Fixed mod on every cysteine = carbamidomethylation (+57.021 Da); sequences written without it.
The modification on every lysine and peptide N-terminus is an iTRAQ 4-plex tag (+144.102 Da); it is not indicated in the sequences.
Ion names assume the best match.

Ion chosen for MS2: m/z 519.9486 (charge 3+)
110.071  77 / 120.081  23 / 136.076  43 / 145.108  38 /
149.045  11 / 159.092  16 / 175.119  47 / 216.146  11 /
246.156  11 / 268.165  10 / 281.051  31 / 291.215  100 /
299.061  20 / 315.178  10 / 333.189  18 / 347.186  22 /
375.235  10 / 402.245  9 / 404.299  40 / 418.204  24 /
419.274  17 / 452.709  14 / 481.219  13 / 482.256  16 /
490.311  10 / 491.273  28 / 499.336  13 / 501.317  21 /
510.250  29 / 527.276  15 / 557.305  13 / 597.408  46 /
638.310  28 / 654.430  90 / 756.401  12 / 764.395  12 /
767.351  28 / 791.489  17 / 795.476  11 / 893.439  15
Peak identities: 110.071 -> immonium H; 136.076 -> immonium Y; 145.108 -> whole tag; 175.119 -> y1; 216.146 -> b1; 268.165 -> internal-GPL; 347.186 -> b2; 452.709 -> b6^2+; 481.219 -> b7^2+; 482.256 -> a3; 510.250 -> b3; 597.408 -> y5; 638.310 -> b4; 654.430 -> y6; 767.351 -> b5; 791.489 -> y7
Best match: AMYQEHGPLLVR
Posterior probability: 0.99
Calculated mass: 1556.8255 Da | Error: -1.0 ppm | Cleavages seen: 8 of 11 | From protein: Actin-like protein 10 (Actl10, A2AKE7) | Observed mass: 1556.824 Da

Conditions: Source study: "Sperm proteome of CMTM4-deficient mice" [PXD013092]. The biological material was derived from Mus musculus. Sample conditions: material: sperm; itraq mix: Cmtm4 knockout and wild type. The digesting enzyme was trypsin. These spectra were measured on Q Exactive.